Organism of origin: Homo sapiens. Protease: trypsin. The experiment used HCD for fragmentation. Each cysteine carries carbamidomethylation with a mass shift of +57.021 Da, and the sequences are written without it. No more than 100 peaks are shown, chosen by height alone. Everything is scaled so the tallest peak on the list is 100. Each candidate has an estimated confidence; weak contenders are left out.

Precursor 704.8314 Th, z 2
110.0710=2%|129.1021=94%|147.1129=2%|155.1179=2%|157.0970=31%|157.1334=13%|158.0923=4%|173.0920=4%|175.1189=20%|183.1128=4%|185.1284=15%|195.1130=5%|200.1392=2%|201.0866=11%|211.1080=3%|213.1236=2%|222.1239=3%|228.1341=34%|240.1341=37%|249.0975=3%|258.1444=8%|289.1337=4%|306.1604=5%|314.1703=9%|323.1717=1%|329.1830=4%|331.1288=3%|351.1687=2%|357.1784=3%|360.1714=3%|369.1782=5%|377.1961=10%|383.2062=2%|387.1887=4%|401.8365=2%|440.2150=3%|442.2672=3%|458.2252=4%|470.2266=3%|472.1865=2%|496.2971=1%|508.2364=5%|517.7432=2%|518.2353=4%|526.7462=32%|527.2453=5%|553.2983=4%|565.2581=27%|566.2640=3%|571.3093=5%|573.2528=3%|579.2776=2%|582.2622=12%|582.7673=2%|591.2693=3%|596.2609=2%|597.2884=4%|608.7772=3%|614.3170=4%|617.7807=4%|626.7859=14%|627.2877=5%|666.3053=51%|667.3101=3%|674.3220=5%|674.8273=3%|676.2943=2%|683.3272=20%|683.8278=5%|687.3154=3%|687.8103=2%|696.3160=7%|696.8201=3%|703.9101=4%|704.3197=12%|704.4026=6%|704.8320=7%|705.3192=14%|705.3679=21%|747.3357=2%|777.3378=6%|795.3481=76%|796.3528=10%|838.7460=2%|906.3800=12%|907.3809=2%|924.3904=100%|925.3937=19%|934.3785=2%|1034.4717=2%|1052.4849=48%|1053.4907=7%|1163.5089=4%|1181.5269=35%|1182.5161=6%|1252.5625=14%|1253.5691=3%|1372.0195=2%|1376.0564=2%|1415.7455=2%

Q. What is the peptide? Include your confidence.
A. [Carbamyl]-LAEKEETGMAMR
Match probability: 99%
Next best: nothing close

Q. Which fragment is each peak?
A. 175.1189 y1, 306.1604 y2, 377.1961 y3, 508.2364 y4, 565.2581 y5, 666.3053 y6, 795.3481 y7, 924.3904 y8, 1052.4849 y9, 526.7462 y9^2, 1181.5269 y10, 591.2693 y10^2, 1252.5625 y11, 626.7859 y11^2, 157.0970 b1, 228.1341 b2, 357.1784 b3, 614.3170 b5, 617.7807 b11^2, 158.0923 y1-NH3, 289.1337 y2-NH3, 360.1714 y3-NH3, 777.3378 y7-H2O, 906.3800 y8-H2O, 1034.4717 y9-H2O, 517.7432 y9-H2O^2, 518.2353 y9-NH3^2, 1163.5089 y10-H2O, 582.2622 y10-H2O^2, 597.2884 b5-NH3, 129.1021 a1, 200.1392 a2, 329.1830 a3, 696.3160 parent-NH3^2, 704.8320 parent^2, 173.0920 int. AE-CO, 201.0866 int. AE, 240.1341 int. EK-H2O, 258.1444 int. EK, 369.1782 int. EKE-H2O, 387.1887 int. EKE, 458.2252 int. AEKE, 527.2453 y9^2 iso1, 566.2640 y5 iso1, 582.7673 y10-H2O^2 iso1, 627.2877 y11^2 iso1, 667.3101 y6 iso1, 696.8201 parent-NH3^2 iso1, 796.3528 y7 iso1, 907.3809 y8-H2O iso1, 925.3937 y8 iso1, 1053.4907 y9 iso1, 1253.5691 y11 iso1

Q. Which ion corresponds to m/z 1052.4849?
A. The signal at m/z 1052.4849 is annotated y9: the last 9 residues (KEETGMAMR), charge 1+.